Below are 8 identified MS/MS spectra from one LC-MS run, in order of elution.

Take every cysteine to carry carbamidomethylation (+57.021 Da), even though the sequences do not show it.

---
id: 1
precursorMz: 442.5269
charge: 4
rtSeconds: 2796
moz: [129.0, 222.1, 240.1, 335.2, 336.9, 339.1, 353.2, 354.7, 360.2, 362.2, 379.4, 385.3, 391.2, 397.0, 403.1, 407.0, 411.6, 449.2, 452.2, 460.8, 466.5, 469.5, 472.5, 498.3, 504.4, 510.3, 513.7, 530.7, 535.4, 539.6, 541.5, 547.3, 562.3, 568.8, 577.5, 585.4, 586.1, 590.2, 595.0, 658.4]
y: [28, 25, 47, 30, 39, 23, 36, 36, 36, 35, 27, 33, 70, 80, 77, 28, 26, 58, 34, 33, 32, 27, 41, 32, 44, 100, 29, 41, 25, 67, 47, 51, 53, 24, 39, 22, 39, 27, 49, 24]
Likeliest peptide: [Gln->pyro-Glu]-QKIVKQKLKQLSSQK
Posterior probability: 0.99
Mass error: +0.4 ppm; Organism: Schizosaccharomyces pombe
Fragment annotation:
222.1 → b2-H2O+
240.1 → b2+
335.2 → b3-H2O+
353.2 → b3+
354.7 → b6++
362.2 → y3+
449.2 → y4+
452.2 → b4+
469.5 → b12+++
510.3 → y13+++
539.6 → b9++
562.3 → y5+
585.4 → y10-H2O++
658.4 → y11++

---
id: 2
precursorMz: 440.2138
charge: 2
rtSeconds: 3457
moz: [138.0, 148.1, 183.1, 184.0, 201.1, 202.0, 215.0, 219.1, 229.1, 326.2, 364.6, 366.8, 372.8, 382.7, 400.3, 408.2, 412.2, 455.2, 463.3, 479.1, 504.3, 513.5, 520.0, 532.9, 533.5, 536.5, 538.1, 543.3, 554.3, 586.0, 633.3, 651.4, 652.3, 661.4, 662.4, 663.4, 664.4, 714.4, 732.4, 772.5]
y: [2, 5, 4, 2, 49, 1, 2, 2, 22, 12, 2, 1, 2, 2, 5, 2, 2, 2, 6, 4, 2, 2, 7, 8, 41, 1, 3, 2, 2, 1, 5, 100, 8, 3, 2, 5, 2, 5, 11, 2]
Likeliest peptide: DLPHPTAE
Posterior probability: 0.99
Mass error: -0.4 ppm; Organism: Schizosaccharomyces pombe
Fragment annotation:
148.1 → y1+
201.1 → a2+
219.1 → y2+
229.1 → b2+
326.2 → b3+
463.3 → b4+
651.4 → y6+
652.3 → y6+ 13C
661.4 → b6+
714.4 → b7-H2O+
732.4 → b7+

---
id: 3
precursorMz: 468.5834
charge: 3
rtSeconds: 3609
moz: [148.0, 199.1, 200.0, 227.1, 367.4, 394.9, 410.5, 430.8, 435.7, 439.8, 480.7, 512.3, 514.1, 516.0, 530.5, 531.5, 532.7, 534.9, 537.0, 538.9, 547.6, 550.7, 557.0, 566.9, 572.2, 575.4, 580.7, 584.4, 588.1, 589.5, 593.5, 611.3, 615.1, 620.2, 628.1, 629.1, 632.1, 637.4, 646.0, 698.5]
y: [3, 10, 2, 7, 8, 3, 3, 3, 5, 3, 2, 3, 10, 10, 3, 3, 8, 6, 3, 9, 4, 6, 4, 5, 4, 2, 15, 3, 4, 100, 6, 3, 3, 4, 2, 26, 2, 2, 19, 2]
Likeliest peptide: LLLMHNKTYAAE
Posterior probability: 0.90
Mass error: +0.4 ppm
Fragment annotation:
148.0 → y1+
199.1 → a2+
227.1 → b2+
532.7 → y9++
580.7 → y10-NH3++ or y10-H2O++
589.5 → y10++
629.1 → b11++
646.0 → y11++

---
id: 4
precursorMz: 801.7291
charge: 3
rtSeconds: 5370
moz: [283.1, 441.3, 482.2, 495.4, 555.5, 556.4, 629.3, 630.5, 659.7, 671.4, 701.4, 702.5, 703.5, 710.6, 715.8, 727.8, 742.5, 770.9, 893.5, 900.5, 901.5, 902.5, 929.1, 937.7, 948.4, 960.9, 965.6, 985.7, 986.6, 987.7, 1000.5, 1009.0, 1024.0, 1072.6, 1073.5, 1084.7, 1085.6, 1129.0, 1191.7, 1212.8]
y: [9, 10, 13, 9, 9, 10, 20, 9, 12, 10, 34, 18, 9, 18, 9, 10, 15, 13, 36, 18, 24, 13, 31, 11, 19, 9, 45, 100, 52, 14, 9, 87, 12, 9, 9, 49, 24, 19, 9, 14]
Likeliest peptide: GTTKCAGCGNLAKVWGLFGRSY
Posterior probability: 0.90
Mass error: +1.3 ppm; Organism: Schizosaccharomyces pombe
Fragment annotation:
482.2 → y4+
629.3 → y5+
630.5 → y5+ 13C
715.8 → y19+++
742.5 → y6+
893.5 → b9+
985.7 → y8+
986.6 → y8+ 13C
1072.6 → y19++
1084.7 → y9+
1085.6 → y9+ 13C
1191.7 → b12+
1212.8 → y10+

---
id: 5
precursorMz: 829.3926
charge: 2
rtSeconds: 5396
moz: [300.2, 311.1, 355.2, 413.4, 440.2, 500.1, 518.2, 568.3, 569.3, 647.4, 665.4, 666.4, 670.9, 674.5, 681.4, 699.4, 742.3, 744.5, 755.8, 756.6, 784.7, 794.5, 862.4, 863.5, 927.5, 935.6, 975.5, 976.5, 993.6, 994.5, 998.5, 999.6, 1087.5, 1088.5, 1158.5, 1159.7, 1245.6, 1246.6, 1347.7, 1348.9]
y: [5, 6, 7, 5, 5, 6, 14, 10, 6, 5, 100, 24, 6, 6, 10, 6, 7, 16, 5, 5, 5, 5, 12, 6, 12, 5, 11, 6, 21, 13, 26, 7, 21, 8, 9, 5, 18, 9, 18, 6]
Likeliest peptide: ADLLSACVYPKEYE
Posterior probability: 0.99
Mass error: +0.1 ppm; Organism: Schizosaccharomyces pombe
Fragment annotation:
300.2 → b3+
311.1 → y2+
413.4 → b4+
440.2 → y3+
568.3 → y4+
647.4 → y5-H2O+
665.4 → y5+
666.4 → y5+ 13C
670.9 → y11-H2O++
674.5 → b12++
927.5 → y7+
975.5 → b9-H2O+
976.5 → b9-H2O+ 13C
993.6 → b9+
994.5 → b9+ 13C
1087.5 → y8+
1088.5 → y8+ 13C
1158.5 → y9+
1159.7 → y9+ 13C
1245.6 → y10+
1246.6 → y10+ 13C
1347.7 → b12+
1348.9 → b12+ 13C

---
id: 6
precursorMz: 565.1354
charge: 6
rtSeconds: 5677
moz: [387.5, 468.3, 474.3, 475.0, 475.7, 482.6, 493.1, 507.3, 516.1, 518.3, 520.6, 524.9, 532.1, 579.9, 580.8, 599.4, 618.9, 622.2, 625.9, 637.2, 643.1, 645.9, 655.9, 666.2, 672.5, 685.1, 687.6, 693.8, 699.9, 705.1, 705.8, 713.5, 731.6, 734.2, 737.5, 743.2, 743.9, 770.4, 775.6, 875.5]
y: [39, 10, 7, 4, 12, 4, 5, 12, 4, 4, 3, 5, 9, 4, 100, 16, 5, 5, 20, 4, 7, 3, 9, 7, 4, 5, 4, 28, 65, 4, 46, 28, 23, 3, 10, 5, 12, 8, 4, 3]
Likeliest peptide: YVSRGLVKPYYKVQPFSTLPDVYRLMHE
Posterior probability: 0.90
Mass error: -0.2 ppm; Organism: Schizosaccharomyces pombe
Fragment annotation:
532.1 → y8++
580.8 → y9++
705.8 → b18+++

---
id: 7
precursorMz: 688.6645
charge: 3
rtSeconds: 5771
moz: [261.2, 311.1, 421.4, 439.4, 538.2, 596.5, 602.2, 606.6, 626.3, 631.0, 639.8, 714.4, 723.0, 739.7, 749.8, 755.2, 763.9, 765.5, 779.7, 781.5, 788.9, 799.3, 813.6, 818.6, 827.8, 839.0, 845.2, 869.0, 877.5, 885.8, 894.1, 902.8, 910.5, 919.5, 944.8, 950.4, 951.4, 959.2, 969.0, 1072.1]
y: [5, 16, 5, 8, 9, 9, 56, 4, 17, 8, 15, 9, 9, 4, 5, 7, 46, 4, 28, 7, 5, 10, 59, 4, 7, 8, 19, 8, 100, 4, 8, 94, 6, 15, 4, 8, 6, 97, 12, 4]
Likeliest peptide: FDEPINEPEKDLVVQYE
Posterior probability: 0.90
Mass error: -0.9 ppm; Organism: Schizosaccharomyces pombe
Fragment annotation:
311.1 → y2+
439.4 → y3+
538.2 → y4+
602.2 → b5+
714.4 → b12++
723.0 → y12-H2O++
763.9 → b13++
779.7 → y13-H2O++ or y13-NH3++
813.6 → b14++
827.8 → y14-H2O++
845.2 → b7+
877.5 → b15++
959.2 → y16++ or b16++

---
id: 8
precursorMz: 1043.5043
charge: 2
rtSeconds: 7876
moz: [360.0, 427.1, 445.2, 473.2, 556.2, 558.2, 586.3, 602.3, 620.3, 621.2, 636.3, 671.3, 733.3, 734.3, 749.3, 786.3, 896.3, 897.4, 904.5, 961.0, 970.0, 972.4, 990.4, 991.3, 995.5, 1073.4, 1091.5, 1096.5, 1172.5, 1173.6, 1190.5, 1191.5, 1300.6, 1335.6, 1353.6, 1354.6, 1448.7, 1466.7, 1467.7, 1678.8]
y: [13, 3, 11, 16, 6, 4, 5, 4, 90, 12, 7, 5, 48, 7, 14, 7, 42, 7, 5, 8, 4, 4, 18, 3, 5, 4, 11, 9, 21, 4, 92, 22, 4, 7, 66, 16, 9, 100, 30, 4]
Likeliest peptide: GADKLADDGFTVYLPDFLE
Posterior probability: 0.99
Mass error: -0.1 ppm; Organism: Schizosaccharomyces pombe
Fragment annotation:
556.2 → b6+
602.3 → y5-H2O+
620.3 → y5+
621.2 → y5+ 13C
671.3 → b7+
733.3 → y6+
734.3 → y6+ 13C
786.3 → b8+
896.3 → y7+
897.4 → y7+ 13C
961.0 → b18-H2O++
970.0 → b18++
972.4 → b10-H2O+
990.4 → b10+
991.3 → b10+ 13C
995.5 → y8+
1073.4 → b11-H2O+
1091.5 → b11+
1096.5 → y9+
1172.5 → b12-H2O+
1190.5 → b12+
1191.5 → b12+ 13C
1300.6 → y11+
1335.6 → b13-H2O+
1353.6 → b13+
1354.6 → b13+ 13C
1448.7 → b14-H2O+
1466.7 → b14+
1467.7 → b14+ 13C
1678.8 → b16+

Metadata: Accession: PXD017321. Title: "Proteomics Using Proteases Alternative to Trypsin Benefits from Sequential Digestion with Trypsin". This sample is of Schizosaccharomyces pombe OY26 origin. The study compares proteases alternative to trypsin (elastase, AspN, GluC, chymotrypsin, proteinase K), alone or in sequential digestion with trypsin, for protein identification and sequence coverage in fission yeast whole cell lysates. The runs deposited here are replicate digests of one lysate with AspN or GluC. Proteins were proteolysed with Glu-C. Instrument and fragmentation method: LTQ Orbitrap Elite, CID. Expect fragment mass errors of up to 0.5 m/z.